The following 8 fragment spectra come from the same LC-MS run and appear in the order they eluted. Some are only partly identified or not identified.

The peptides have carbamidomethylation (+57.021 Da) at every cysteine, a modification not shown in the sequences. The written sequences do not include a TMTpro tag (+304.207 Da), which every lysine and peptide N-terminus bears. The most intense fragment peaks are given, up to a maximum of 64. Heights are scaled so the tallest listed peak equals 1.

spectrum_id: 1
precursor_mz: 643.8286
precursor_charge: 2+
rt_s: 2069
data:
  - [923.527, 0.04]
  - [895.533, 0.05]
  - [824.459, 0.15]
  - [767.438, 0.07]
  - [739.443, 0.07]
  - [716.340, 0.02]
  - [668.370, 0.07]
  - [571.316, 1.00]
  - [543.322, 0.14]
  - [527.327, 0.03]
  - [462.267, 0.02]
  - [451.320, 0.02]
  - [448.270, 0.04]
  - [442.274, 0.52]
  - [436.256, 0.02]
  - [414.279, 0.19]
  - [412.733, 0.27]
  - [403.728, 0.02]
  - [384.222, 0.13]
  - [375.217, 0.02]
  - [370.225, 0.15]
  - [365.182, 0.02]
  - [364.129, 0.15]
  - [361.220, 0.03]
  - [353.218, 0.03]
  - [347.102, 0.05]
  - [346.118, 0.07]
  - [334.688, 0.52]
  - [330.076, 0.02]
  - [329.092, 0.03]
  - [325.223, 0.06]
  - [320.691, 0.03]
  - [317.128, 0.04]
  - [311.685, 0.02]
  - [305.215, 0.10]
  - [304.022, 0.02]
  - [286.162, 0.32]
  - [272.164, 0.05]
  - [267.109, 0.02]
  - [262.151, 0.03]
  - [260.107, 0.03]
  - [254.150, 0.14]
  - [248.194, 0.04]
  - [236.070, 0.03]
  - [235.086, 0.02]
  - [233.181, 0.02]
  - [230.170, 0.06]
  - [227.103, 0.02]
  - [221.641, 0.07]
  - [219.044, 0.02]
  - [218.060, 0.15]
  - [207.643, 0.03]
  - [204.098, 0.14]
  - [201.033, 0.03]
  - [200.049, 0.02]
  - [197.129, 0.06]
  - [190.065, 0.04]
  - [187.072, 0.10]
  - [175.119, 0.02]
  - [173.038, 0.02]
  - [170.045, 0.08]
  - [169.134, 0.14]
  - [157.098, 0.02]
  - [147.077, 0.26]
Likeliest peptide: HEPVGVCGQ
Estimated confidence: almost certain
Peak annotations: y1 at 147.077; internal VG at 157.098; internal PV-CO at 169.134; y2-NH3 at 187.072; internal CG-CO at 190.065; internal PV at 197.129; y2 at 204.098; internal CG at 218.060; internal EP at 227.103; internal PVG at 254.150; internal VC at 260.107; whole tag at 305.215; internal GVC at 317.128; y3-H2O at 346.118; y3-NH3 at 347.102; internal PVGV at 353.218; y3 at 364.129; b4-H2O++ at 375.217; b4++ at 384.222; b5-H2O++ at 403.728; b5++ at 412.733; a1 at 414.279; b1 at 442.274; b6++ at 462.267; a2 at 543.322; b2 at 571.316; b3 at 668.370; y7 at 716.340; a4 at 739.443; b4 at 767.438; b5 at 824.459; a6 at 895.533; b6 at 923.527

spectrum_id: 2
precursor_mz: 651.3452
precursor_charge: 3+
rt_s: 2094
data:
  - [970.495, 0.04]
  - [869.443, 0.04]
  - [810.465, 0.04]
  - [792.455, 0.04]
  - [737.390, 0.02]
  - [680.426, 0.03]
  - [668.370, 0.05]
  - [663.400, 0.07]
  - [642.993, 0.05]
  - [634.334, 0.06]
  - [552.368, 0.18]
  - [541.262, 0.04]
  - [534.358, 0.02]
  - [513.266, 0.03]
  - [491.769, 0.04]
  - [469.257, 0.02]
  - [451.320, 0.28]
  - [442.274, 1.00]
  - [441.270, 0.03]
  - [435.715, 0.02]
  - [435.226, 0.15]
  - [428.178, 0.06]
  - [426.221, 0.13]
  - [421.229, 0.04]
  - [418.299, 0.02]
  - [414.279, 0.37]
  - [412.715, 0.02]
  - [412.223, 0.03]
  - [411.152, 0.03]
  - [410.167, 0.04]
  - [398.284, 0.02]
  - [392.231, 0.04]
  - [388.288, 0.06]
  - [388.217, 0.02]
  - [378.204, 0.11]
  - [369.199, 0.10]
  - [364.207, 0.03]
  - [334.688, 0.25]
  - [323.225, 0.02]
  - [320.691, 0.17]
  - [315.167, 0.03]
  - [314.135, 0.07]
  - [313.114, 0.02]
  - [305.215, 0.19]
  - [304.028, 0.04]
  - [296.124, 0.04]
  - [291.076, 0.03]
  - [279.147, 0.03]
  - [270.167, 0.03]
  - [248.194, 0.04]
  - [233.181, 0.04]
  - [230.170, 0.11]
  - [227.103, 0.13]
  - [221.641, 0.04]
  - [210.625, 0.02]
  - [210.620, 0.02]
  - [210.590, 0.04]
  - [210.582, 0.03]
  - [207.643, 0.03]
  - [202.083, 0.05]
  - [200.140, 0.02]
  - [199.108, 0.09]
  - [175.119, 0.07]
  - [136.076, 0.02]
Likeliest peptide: not identified

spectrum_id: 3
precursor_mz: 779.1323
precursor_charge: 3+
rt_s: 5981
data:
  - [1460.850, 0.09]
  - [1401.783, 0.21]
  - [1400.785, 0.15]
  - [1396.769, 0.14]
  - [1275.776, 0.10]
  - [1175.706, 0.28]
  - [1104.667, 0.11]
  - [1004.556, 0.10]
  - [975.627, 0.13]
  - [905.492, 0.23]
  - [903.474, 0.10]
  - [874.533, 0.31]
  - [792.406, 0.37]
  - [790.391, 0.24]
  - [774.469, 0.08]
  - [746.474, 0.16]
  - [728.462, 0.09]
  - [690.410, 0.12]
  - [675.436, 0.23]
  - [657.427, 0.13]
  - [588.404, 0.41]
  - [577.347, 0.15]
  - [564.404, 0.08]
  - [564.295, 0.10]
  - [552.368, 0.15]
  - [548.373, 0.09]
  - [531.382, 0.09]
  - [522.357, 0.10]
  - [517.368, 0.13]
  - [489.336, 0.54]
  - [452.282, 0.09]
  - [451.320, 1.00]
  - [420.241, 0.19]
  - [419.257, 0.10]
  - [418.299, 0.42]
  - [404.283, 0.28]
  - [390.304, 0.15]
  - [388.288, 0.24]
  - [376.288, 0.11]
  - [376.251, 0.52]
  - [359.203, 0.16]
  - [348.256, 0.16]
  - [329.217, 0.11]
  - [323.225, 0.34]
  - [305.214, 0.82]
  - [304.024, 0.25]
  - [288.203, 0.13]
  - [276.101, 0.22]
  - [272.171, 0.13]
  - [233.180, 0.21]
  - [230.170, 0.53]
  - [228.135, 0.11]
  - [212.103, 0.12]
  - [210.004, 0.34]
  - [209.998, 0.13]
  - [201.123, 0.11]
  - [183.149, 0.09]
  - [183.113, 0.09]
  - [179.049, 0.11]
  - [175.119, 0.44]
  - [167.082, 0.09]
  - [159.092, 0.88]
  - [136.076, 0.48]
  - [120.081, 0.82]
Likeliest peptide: ALVSAQWVAEALKSPR picked at isotope +1
Estimated confidence: almost certain
Peak annotations: imm(W) at 159.092; y1 at 175.119; y2 at 272.171; whole tag at 305.214; a1 at 348.256; y3 at 359.203; b1 at 376.251; b2 at 489.336; b3 at 588.404; b4-H2O at 657.427; b4 at 675.436; b5-H2O at 728.462; b5 at 746.474; b6 at 874.533; y6 at 975.627; y7 at 1104.667; y8 at 1175.706; y10 at 1460.850

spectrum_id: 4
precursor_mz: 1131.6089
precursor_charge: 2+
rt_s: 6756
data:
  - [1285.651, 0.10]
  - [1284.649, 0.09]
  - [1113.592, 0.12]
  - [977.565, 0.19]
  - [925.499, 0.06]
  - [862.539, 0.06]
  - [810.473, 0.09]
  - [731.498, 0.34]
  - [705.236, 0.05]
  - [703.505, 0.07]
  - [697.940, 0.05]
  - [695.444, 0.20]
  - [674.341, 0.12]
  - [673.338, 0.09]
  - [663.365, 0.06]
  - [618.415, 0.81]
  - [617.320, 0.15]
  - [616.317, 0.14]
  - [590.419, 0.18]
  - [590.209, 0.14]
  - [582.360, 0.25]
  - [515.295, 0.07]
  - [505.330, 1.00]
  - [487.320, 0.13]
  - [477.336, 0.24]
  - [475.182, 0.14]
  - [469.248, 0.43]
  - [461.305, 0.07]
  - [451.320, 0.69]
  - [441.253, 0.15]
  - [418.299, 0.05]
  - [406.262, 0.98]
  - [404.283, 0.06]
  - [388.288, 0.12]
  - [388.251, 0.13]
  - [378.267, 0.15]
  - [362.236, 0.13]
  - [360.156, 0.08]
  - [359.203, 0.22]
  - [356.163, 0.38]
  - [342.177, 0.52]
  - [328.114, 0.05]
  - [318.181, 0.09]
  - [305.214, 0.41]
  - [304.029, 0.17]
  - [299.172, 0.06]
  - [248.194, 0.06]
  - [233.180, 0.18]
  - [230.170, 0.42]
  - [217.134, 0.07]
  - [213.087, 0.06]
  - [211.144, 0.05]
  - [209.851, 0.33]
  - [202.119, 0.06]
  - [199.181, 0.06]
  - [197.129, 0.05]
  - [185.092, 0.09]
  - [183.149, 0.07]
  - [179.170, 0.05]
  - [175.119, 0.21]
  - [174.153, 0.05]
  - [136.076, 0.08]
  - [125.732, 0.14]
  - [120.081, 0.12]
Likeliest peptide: TVILMDPFDDDLMK picked at isotope +1
Estimated confidence: almost certain
Peak annotations: imm(F) at 120.081; internal DP-CO at 185.092; internal DP at 213.087; whole tag at 305.214; internal LMD at 360.156; a1 at 378.267; b1 at 406.262; y1 at 451.320; internal DPFD at 475.182; a2 at 477.336; b2-H2O at 487.320; b2 at 505.330; y2 at 582.360; internal PFDDD at 590.209; a3 at 590.419; b3 at 618.415; y3 at 695.444; a4 at 703.505; b4 at 731.498; y4 at 810.473; b5 at 862.539; y5 at 925.499; b6 at 977.565; y8 at 1284.649; y8 iso1 at 1285.651

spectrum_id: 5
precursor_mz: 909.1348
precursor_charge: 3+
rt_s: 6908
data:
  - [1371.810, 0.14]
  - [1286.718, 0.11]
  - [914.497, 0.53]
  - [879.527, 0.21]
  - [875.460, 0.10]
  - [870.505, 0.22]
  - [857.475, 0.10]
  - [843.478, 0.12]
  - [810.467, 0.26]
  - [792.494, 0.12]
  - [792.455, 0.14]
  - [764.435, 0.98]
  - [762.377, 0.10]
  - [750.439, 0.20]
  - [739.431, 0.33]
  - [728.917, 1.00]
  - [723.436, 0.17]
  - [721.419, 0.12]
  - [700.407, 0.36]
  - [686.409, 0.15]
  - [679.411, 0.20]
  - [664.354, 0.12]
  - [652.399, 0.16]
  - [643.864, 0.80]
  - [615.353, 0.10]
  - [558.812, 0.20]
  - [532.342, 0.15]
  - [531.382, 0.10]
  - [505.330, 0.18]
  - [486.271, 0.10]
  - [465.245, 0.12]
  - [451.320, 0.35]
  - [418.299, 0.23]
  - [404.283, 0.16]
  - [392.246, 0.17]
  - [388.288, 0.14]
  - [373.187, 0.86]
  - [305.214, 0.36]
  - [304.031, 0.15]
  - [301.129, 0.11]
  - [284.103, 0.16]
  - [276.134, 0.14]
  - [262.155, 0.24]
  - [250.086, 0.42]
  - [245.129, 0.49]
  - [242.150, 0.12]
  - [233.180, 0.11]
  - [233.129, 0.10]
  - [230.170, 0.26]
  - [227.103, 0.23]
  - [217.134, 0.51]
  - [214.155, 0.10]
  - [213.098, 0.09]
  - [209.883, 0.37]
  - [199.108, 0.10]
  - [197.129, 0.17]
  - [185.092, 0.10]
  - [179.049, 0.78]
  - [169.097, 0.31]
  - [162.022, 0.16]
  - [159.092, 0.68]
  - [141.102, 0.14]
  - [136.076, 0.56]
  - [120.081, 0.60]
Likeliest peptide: REPLGVCLGIGAWNYPFQIAC
Estimated confidence: almost certain
Peak annotations: imm(F) at 120.081; imm(Y) at 136.076; imm(W) at 159.092; y1 at 179.049; internal EP-CO at 199.108; internal QI-CO at 214.155; internal PF-CO at 217.134; internal EP at 227.103; internal QI at 242.150; internal PF at 245.129; y2 at 250.086; internal FQ at 276.134; internal WN at 301.129; whole tag at 305.214; internal PFQ at 373.187; internal PFQI at 486.271; b7++ at 558.812; b8++ at 615.353; b9++ at 643.864; b10++ at 700.407; b11++ at 728.917; b12++ at 764.435; b13++ at 857.475; b14++ at 914.497; b9 at 1286.718

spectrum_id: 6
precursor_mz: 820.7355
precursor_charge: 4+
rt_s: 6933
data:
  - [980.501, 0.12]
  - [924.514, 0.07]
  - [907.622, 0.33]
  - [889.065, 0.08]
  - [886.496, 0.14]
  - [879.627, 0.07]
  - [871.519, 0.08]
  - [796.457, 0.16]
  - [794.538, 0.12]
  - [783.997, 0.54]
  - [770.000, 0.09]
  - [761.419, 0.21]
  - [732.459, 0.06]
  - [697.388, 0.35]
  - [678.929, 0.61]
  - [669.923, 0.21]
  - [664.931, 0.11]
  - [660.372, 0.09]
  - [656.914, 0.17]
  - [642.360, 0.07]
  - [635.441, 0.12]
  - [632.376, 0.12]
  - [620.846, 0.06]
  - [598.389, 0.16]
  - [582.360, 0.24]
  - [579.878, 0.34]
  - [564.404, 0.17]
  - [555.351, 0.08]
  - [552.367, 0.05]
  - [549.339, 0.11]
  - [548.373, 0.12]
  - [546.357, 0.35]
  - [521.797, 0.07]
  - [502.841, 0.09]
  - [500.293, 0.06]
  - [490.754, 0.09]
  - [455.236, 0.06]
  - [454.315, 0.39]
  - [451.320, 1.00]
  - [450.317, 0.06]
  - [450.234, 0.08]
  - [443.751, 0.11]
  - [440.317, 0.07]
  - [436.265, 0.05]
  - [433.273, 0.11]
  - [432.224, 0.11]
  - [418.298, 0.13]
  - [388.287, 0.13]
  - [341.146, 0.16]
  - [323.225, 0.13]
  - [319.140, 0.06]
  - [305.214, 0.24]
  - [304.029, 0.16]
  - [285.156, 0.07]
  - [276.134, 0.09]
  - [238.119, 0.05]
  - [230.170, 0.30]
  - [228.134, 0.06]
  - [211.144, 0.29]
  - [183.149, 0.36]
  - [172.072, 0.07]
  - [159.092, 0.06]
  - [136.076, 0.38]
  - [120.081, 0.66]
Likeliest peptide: GKLPPGPTPLPIIGNFFQVDMK picked at isotope +1
Estimated confidence: almost certain
Peak annotations: imm(F) at 120.081; internal GN at 172.072; internal LP-CO at 183.149; internal LP at 211.144; internal QV at 228.134; internal FQ at 276.134; internal IGN at 285.156; whole tag at 305.214; internal GNF at 319.140; internal IGNF at 432.224; internal PPGPT at 450.234; y1 at 451.320; b3++ at 454.315; b4++ at 502.841; b6++ at 579.878; y2 at 582.360; internal PIIGNF at 642.360; b8-H2O++ at 669.923; b8++ at 678.929; y3 at 697.388; b10++ at 783.997; b2 at 794.538; y4 at 796.457; a3 at 879.627; b12++ at 889.065; b3 at 907.622; y5 at 924.514

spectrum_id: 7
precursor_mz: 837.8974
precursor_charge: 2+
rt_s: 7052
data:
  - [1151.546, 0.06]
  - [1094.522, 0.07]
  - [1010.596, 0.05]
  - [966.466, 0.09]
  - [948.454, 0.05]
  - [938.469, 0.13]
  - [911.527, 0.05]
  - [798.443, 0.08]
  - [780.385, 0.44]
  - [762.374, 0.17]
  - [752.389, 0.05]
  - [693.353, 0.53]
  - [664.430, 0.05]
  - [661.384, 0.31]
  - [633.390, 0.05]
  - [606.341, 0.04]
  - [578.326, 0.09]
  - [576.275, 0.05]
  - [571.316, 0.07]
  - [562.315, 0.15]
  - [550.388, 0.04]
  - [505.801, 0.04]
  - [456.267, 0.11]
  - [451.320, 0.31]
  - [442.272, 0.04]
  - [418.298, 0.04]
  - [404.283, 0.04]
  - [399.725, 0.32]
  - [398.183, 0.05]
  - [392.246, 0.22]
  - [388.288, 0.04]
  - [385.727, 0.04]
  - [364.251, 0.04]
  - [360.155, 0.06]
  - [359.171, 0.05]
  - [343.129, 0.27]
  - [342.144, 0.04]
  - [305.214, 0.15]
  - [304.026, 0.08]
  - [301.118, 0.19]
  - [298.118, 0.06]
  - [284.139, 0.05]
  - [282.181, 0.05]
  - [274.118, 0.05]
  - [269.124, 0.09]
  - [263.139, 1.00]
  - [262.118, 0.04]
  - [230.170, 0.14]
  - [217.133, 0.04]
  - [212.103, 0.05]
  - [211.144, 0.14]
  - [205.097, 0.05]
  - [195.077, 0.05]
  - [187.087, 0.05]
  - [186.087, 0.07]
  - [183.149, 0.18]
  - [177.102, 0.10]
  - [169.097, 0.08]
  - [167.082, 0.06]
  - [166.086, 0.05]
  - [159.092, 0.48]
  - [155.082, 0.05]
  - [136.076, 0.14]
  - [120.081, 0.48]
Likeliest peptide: SWDSWQGFNPF
Estimated confidence: almost certain
Peak annotations: imm(F) at 120.081; imm(W) at 159.092; y1 at 166.086; internal GF-CO at 177.102; internal QG at 186.087; internal GF at 205.097; internal NP at 212.103; internal FN at 262.118; y2 at 263.139; internal SW at 274.118; whole tag at 305.214; y3-H2O at 359.171; y3-NH3 at 360.155; a1 at 364.251; b1 at 392.246; b2 at 578.326; b3 at 693.353; a4 at 752.389; b4-H2O at 762.374; b4 at 780.385; a5 at 938.469; b5-H2O at 948.454; b5 at 966.466; b6 at 1094.522; b7 at 1151.546

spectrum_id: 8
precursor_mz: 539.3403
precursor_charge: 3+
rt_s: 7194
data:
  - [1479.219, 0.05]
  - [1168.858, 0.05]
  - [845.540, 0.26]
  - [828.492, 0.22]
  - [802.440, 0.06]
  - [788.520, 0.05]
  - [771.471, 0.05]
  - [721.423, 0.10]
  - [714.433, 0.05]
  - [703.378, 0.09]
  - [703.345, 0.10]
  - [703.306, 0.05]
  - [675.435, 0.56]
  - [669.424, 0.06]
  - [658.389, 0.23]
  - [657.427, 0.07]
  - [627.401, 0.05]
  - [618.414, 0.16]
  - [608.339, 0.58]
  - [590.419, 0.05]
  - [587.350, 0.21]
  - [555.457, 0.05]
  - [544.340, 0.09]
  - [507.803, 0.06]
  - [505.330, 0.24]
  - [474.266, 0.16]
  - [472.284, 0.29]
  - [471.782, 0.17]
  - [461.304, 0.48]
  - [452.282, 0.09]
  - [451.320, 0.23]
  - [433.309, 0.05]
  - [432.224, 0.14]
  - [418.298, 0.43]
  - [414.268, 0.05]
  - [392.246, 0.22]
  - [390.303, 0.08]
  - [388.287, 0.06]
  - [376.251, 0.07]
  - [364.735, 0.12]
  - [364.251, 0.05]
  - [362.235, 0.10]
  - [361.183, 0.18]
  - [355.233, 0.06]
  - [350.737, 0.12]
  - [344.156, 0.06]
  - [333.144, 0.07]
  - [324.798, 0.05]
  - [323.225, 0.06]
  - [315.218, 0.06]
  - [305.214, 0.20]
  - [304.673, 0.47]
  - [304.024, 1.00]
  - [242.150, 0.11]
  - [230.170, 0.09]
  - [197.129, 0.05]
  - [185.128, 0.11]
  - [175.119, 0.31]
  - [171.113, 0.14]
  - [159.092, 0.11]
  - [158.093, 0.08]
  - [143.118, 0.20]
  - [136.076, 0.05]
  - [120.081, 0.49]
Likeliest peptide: SLLGIGLALLGER
Estimated confidence: almost certain
Peak annotations: y1-NH3 at 158.093; y1 at 175.119; internal GLA at 242.150; whole tag at 305.214; y3-NH3 at 344.156; internal IGLA at 355.233; y3 at 361.183; a1 at 364.251; b1 at 392.246; y4 at 474.266; b2 at 505.330; y5 at 587.350; a3 at 590.419; b3 at 618.414; b4-H2O at 657.427; y6 at 658.389; b4 at 675.435; y7 at 771.471; b5 at 788.520; y8 at 828.492; b6 at 845.540

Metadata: The sample material stems from Rattus norvegicus. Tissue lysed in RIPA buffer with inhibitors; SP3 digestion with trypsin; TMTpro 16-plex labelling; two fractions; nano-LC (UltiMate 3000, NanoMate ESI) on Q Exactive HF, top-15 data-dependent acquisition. Sample conditions: strain: Wistar (RjHan:WI), male; material: liver; fraction: 1. Enzyme: trypsin. Mass spectrometer: Q Exactive HF. Fragmentation method: HCD.